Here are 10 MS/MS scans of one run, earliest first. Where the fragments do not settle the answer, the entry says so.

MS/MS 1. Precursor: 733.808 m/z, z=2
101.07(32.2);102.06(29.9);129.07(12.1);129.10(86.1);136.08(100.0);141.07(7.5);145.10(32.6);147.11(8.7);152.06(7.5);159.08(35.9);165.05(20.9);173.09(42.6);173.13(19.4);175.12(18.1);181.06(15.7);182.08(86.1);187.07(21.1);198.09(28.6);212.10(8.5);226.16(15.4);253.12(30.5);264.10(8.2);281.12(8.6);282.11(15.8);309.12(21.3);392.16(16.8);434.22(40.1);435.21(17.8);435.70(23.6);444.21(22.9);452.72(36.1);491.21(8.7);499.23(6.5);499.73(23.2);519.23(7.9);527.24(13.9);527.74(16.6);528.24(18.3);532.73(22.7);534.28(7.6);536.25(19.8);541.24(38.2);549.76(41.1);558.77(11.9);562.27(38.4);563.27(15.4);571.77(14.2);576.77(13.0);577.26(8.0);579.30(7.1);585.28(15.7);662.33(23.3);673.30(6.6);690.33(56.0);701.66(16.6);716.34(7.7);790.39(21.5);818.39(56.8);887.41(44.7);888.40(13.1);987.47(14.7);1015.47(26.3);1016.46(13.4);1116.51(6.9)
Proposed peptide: GGYRQQQS(ph)QTAY
Probability: 90%
Alternatives: GGYRQQQSQT(ph)AY (10%)
Chemical formula: C58H88N19O24P
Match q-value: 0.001
Precursor neutral mass: 1465.601 Da
Annotation, assuming the first: immonium Q = 101.07, immonium Y = 136.08, y1 = 182.08, y2 = 253.12, b4 = 434.22, b8-H3PO4²⁺ = 444.21, b10-H3PO4²⁺ = 558.77, b5 = 562.27, a6 = 662.33, b6-NH3 = 673.30, b6 = 690.33, a7 = 790.39, b7 = 818.39, b8-H3PO4 = 887.41, b9-H3PO4 = 1015.47, b10-H3PO4 = 1116.51

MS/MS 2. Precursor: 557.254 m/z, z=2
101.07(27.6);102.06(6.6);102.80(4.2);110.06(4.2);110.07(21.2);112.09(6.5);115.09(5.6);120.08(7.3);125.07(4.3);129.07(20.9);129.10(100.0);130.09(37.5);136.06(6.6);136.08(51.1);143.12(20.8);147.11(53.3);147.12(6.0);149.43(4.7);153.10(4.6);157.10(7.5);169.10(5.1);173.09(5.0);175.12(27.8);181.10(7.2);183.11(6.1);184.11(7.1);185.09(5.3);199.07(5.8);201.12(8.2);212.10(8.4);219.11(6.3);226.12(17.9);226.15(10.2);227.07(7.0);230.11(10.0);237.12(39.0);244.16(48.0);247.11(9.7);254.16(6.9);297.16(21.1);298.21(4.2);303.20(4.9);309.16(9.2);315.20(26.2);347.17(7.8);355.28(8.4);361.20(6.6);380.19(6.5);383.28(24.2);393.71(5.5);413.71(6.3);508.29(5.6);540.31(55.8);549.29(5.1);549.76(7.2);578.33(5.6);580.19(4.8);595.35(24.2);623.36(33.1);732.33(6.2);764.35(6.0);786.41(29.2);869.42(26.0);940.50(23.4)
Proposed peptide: GATYT(ph)PQAPK
Probability: 99%
Chemical formula: C46H73N12O18P
Precursor neutral mass: 1112.493 Da
Annotation: a2 = 101.07, b2 = 129.07, y1-H2O = 129.10, y1-NH3 = 130.09, immonium Y = 136.08, y1 = 147.11, int. AP = 169.10, int. AT = 173.09, b3-H2O = 212.10, int. PQ = 226.12, y2-H2O = 226.15, b3 = 230.11, y2 = 244.16, int. PQA = 297.16, y3 = 315.20, y7-H3PO4²⁺ = 393.71, y5 = 540.31, y6-H3PO4 = 623.36, y7-H3PO4 = 786.41, b9-H3PO4 = 869.42

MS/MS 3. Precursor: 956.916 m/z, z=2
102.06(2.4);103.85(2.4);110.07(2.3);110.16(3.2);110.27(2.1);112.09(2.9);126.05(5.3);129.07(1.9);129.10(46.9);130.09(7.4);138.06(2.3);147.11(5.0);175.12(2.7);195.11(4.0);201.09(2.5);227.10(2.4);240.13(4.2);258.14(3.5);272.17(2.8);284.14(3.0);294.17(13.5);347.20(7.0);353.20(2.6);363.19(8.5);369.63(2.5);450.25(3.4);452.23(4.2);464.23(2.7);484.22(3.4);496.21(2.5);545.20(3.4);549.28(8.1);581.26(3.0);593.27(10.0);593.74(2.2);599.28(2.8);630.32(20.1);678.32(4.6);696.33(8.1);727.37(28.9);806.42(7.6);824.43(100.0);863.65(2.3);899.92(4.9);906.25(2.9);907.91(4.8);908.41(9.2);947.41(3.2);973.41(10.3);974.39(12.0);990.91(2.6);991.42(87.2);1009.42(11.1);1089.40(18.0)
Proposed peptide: RHS(ph)TEGPEDPPPWAEK
Probability: 75%
Alternatives: RHST(ph)EGPEDPPPWAEK (20%)
Precursor neutral mass: 1911.817 Da
Annotation, assuming the first: immonium E = 102.06, immonium H = 110.07, immonium R-NH3 = 112.09, y1-H2O = 129.10, y1-NH3 = 130.09, y1 = 147.11, int. PP = 195.11, int. AE = 201.09, int. PE = 227.10, y2-H2O = 258.14, int. PW = 284.14, b2 = 294.17, y3 = 347.20, b3-H3PO4 = 363.19, int. PPWA = 452.23, b4-H3PO4 = 464.23, int. PWAE = 484.22, b9-H3PO4²⁺ = 496.21, b9²⁺ = 545.20, int. PPPWA = 549.28, b5-H3PO4 = 593.27, y5 = 630.32, y6 = 727.37, y7-H2O = 806.42, y7 = 824.43, b9-H3PO4 = 991.42, b9 = 1089.40

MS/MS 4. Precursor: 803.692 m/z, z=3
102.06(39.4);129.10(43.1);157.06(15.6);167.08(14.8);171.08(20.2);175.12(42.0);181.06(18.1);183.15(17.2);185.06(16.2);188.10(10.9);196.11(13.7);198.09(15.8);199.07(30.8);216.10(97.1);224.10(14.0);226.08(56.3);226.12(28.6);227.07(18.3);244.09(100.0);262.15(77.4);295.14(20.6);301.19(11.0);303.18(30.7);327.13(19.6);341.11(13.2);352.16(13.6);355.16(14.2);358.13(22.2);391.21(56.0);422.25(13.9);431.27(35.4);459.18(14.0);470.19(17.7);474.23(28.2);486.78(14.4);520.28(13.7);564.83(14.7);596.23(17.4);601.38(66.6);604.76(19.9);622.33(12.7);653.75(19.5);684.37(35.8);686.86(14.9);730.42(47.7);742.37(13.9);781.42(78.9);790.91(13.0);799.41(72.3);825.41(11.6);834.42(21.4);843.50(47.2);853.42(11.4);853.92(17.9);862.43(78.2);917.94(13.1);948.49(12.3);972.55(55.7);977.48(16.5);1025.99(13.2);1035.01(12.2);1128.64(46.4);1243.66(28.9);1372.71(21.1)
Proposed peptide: NENTEGS(ph)PQEDGVELEGLKQR
Probability: 99%
Chemical formula: C94H154N29O43P
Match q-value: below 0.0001
Precursor neutral mass: 2408.054 Da
Annotation: immonium E = 102.06, y1 = 175.12, a2 = 216.10, b2-H2O = 226.08, int. PQ = 226.12, b2-NH3 = 227.07, b2 = 244.09, y5²⁺ = 301.19, y2 = 303.18, b3-NH3 = 341.11, int. PQE = 355.16, b3 = 358.13, y7²⁺ = 422.25, y3 = 431.27, b4 = 459.18, int. PQED = 470.19, y8²⁺ = 486.78, y10²⁺ = 564.83, y5 = 601.38, y11²⁺ = 622.33, y12²⁺ = 686.86, y6 = 730.42, y13-NH3²⁺ = 742.37, y14-NH3²⁺ = 790.91, y14²⁺ = 799.41, y7 = 843.50, y16-H3PO4²⁺ = 862.43, y8 = 972.55, y18-H3PO4²⁺ = 977.48, y10 = 1128.64, y11 = 1243.66, y12 = 1372.71

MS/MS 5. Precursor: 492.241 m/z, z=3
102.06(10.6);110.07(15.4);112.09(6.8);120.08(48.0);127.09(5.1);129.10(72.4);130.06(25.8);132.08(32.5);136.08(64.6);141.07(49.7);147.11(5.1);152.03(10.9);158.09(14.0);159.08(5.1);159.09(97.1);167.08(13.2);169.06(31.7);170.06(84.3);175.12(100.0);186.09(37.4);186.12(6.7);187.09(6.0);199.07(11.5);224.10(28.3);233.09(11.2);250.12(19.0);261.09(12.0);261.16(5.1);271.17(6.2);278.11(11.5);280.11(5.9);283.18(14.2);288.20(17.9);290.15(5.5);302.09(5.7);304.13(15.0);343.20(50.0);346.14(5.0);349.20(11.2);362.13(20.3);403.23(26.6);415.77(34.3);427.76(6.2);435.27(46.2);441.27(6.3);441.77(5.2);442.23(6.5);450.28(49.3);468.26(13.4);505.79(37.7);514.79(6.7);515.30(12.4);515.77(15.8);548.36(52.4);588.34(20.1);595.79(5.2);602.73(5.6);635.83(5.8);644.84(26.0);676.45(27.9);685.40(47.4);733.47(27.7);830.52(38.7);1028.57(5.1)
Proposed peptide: ANYES(ph)PGKIFLR
Probability: 99%
Chemical formula: C64H100N17O21P
Precursor neutral mass: 1473.701 Da
Annotation: immonium E = 102.06, immonium R-NH3 = 112.09, immonium F = 120.08, immonium Y = 136.08, a2 = 158.09, b2-NH3 = 169.06, y1 = 175.12, b2 = 186.09, y2-NH3 = 271.17, int. PGK = 283.18, y2 = 288.20, y7²⁺ = 415.77, y3 = 435.27, y8-H3PO4²⁺ = 450.28, y9-H3PO4²⁺ = 514.79, y4 = 548.36, y5 = 676.45, y6 = 733.47, y7 = 830.52

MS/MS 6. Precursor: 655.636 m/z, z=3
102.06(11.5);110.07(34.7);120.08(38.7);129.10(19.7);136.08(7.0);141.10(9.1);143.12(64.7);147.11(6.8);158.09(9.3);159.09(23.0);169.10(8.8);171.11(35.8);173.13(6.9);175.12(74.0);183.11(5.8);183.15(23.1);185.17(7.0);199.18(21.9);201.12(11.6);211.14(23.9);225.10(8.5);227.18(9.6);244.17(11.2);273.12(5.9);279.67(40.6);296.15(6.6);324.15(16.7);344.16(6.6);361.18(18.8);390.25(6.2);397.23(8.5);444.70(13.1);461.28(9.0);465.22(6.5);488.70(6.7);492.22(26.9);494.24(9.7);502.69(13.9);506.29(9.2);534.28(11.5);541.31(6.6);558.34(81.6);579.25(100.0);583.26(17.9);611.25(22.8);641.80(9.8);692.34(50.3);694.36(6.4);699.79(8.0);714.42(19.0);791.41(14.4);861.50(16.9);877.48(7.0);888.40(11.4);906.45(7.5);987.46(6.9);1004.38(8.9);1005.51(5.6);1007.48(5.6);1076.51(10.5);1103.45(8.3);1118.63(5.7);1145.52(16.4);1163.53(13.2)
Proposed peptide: VAPLWHSS(ph)SEVISMADR
Probability: 60%
Alternatives: VAPLWHS(ph)SSEVISMADR (25%); VAPLWHSSS(ph)EVISMADR (10%)
Precursor neutral mass: 1963.886 Da
Annotation, assuming the first: immonium E = 102.06, immonium H = 110.07, int. AP-CO = 141.10, a2 = 143.12, y1-NH3 = 158.09, immonium W = 159.09, int. AP = 169.10, b2 = 171.11, int. IS-CO = 173.13, y1 = 175.12, int. IS-H2O = 183.11, int. PL-CO = 183.15, int. IS = 201.12, int. PL = 211.14, int. HS = 225.10, y2-NH3 = 273.12, int. WH-CO = 296.15, int. WH = 324.15, y3-NH3 = 344.16, y3 = 361.18, int. PLW = 397.23, y4 = 492.22, int. PLWH = 534.28, y5 = 579.25, y6 = 692.34, y12²⁺ = 699.79, y9 = 1007.48, b10-H3PO4 = 1076.51, y11-H3PO4 = 1163.53

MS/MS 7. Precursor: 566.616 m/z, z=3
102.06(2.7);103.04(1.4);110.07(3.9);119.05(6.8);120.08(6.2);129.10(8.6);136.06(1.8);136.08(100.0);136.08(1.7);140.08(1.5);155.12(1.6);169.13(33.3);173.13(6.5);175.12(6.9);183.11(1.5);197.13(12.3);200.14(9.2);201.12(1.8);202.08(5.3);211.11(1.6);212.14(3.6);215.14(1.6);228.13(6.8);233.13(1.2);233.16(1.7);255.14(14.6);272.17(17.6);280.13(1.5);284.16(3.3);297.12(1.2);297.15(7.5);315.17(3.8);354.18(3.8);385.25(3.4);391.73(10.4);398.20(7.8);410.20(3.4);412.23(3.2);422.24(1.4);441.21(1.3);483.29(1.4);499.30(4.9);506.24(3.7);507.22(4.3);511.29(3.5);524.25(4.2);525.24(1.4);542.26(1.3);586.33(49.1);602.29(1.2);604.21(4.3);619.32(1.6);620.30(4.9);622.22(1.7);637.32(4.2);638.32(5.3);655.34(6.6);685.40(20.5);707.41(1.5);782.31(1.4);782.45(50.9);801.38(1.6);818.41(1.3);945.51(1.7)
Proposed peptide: NLSGST(ph)LYPVSNIPR
Probability: 40%
Alternatives: NLSGS(ph)TLYPVSNIPR (40%); NLS(ph)GSTLYPVSNIPR (15%)
Precursor neutral mass: 1696.826 Da
Annotation, assuming the first: immonium Y = 136.08, int. PV-CO = 169.13, int. LS-CO = 173.13, y1 = 175.12, int. LS-H2O = 183.11, int. PV = 197.13, a2 = 200.14, int. LS = 201.12, int. SN = 202.08, b2-NH3 = 211.11, b2 = 228.13, y2-NH3 = 255.14, y2 = 272.17, int. PVS = 284.16, b3-H2O = 297.15, b3 = 315.17, b4-H2O = 354.18, y3 = 385.25, y7²⁺ = 391.73, int. PVSN = 398.20, b5-H2O = 441.21, y4 = 499.30, int. PVSNI = 511.29, b6-H3PO4 = 542.26, y5 = 586.33, y10²⁺ = 620.30, b6-H2O = 622.22, b7-H3PO4 = 655.34, y6 = 685.40, y7 = 782.45, b8-H3PO4 = 818.41, y8 = 945.51

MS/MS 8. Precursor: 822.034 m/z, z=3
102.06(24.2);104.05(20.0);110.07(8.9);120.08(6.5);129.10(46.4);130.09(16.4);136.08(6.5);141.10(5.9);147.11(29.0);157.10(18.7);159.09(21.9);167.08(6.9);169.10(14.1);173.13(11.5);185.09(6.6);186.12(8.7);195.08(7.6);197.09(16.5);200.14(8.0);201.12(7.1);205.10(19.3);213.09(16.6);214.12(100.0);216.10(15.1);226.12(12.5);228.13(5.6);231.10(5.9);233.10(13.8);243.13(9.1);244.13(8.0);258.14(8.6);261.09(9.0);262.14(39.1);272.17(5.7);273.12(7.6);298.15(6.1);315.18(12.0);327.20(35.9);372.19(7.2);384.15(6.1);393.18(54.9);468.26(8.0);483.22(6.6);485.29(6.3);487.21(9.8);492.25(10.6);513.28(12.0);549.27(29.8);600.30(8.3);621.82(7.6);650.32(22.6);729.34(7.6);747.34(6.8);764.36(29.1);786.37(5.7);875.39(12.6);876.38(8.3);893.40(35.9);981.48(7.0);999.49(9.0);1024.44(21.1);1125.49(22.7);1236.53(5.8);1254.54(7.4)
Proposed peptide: VNLWKSDS(ph)SLETMENTGVMDK
Probability: 45%
Alternatives: VNLWKS(ph)DSSLETMENTGVMDK (30%); VNLWKSDSS(ph)LETMENTGVMDK (25%)
Precursor neutral mass: 2463.080 Da
Annotation, assuming the first: immonium E = 102.06, immonium M = 104.05, y1-H2O = 129.10, y1-NH3 = 130.09, y1 = 147.11, int. GV = 157.10, immonium W = 159.09, int. SL-CO = 173.13, a2 = 186.12, y3²⁺ = 197.09, int. NL-CO = 200.14, int. SL = 201.12, int. TM-CO = 205.10, int. ET-H2O = 213.09, b2 = 214.12, int. NT = 216.10, int. NL = 228.13, int. ET = 231.10, int. TM = 233.10, int. LE = 243.13, y2-H2O = 244.13, int. TGV = 258.14, int. ME = 261.09, y2 = 262.14, int. NTG = 273.12, int. WK = 315.18, b3 = 327.20, int. NTGV = 372.19, y3 = 393.18, a4 = 485.29, y4 = 492.25, b4 = 513.28, y5 = 549.27, y6 = 650.32, y7-NH3 = 747.34, y7 = 764.36, y8-H2O = 875.39, y8 = 893.40, b9-H3PO4 = 999.49, y9 = 1024.44, y10 = 1125.49, y11-H2O = 1236.53, y11 = 1254.54

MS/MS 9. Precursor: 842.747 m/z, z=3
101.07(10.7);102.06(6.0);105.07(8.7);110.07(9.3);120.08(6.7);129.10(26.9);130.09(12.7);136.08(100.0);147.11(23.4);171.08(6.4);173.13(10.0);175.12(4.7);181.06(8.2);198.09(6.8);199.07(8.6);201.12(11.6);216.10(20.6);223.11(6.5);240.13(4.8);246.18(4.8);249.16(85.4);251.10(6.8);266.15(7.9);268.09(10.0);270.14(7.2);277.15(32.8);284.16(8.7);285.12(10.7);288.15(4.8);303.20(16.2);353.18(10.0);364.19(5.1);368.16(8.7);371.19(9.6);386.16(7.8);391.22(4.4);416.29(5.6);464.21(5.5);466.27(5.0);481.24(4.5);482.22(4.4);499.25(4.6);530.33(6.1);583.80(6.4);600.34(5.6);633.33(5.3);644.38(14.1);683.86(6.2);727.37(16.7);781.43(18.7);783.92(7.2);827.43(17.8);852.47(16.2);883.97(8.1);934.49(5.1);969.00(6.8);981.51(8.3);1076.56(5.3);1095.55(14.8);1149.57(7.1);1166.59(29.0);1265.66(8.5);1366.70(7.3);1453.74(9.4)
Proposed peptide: IYSQS(ph)TLSLSTVANEAHNNLGVK
Probability: 90%
Alternatives: IYSQST(ph)LSLSTVANEAHNNLGVK (5%)
Chemical formula: C105H173N30O40P
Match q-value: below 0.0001
Precursor neutral mass: 2525.219 Da
Annotation, assuming the first: immonium Q = 101.07, immonium E = 102.06, immonium H = 110.07, y1-H2O = 129.10, y1-NH3 = 130.09, immonium Y = 136.08, y1 = 147.11, int. LS-CO = 173.13, int. SQ-H2O = 198.09, int. LS = 201.12, int. SQ = 216.10, int. YS-CO = 223.11, y2 = 246.18, a2 = 249.16, int. YS = 251.10, int. SLS-H2O = 270.14, b2 = 277.15, int. SLS = 288.15, y3 = 303.20, b3 = 364.19, int. ANEA = 386.16, y7²⁺ = 391.22, y4 = 416.29, y5 = 530.33, y11²⁺ = 583.80, y12²⁺ = 633.33, y6 = 644.38, y13²⁺ = 683.86, y14²⁺ = 727.37, y7 = 781.43, y15²⁺ = 783.92, y16²⁺ = 827.43, y8 = 852.47, y17²⁺ = 883.97, y18²⁺ = 934.49, y19-H3PO4²⁺ = 969.00, y9 = 981.51, y21-H3PO4²⁺ = 1076.56, y10 = 1095.55, y11-NH3 = 1149.57, y11 = 1166.59, y12 = 1265.66, y13 = 1366.70, y14 = 1453.74

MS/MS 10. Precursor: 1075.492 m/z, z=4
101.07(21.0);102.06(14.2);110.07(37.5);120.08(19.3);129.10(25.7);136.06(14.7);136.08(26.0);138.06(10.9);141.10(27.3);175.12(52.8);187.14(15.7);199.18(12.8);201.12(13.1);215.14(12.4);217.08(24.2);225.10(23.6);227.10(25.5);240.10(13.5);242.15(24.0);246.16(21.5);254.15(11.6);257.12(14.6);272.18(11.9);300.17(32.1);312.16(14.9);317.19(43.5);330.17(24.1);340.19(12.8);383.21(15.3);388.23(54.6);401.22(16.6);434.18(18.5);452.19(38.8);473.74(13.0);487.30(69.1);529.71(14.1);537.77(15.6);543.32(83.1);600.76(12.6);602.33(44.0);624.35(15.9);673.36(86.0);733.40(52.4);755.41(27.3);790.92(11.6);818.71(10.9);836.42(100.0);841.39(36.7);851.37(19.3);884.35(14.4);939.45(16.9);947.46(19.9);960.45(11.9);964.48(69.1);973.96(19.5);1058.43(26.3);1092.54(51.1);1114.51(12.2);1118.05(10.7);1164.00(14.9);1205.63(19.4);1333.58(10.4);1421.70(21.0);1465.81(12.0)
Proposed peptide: LWTLSANDMEDDSM(ox)DLIDS(ph)DELLDPEDLKKPDPASLR
Probability: 30%
Alternatives: LWTLSANDM(ox)EDDS(ph)MDLIDSDELLDPEDLKKPDPASLR (10%); LWTLS(ph)ANDMEDDSM(ox)DLIDSDELLDPEDLKKPDPASLR (10%); LWTLSANDMEDDS(ph)M(ox)DLIDSDELLDPEDLKKPDPASLR (10%)
Precursor neutral mass: 4297.939 Da
Annotation, assuming the first: immonium E = 102.06, y1 = 175.12, a2 = 272.18, b2 = 300.17, b3-H2O = 383.21, b3 = 401.22, y5 = 543.32, y13²⁺ = 733.40, y7 = 755.41, y14²⁺ = 790.92, y20-H3PO4²⁺ = 1118.05, y13 = 1465.81

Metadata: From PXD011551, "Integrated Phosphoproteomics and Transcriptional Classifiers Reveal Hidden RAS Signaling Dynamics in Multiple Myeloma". Source organism: Homo sapiens. Protease for the digest: trypsin. Precursors were fragmented using HCD; instrument: Q Exactive Plus.